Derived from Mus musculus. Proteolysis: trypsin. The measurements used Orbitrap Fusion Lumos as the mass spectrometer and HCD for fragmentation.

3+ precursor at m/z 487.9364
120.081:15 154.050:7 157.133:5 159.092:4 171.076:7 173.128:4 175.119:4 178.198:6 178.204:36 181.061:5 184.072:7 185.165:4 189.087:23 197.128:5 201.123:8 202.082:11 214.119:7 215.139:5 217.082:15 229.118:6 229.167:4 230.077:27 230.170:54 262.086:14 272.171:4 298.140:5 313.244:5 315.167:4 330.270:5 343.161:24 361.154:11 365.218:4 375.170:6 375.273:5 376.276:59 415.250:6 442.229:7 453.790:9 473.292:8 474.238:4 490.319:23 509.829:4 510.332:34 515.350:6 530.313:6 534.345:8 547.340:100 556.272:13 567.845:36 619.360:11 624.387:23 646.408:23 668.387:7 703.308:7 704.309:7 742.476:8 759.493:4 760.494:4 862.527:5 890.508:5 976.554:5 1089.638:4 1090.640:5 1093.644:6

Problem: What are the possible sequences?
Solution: NDIVNM[Oxidation]LVGNK[TMT6plex] [0.99]

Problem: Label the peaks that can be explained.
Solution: 376.28 = y1, 490.32 = y2, 547.34 = y3, 646.41 = y4, 759.49 = y5, 230.08 = b2, 343.16 = b3, 442.23 = b4, 556.27 = b5, 703.31 = b6, 473.29 = y2-17, 530.31 = y3-17, 202.08 = a2, 315.17 = a3, 201.12 = internal DI-28, 214.12 = internal VN, 229.12 = internal DI, 262.09 = internal NM[Oxidation], 361.15 = internal VNM[Oxidation], 375.17 = internal NM[Oxidation]L, 474.24 = internal IVNM[Oxidation], 230.17 = cleaved tag

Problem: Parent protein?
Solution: Ras-related protein Rab-18 (Rab18, P35293), residues 113 to 123.

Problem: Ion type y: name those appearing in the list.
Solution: y1, y2, y3, y4 and y5.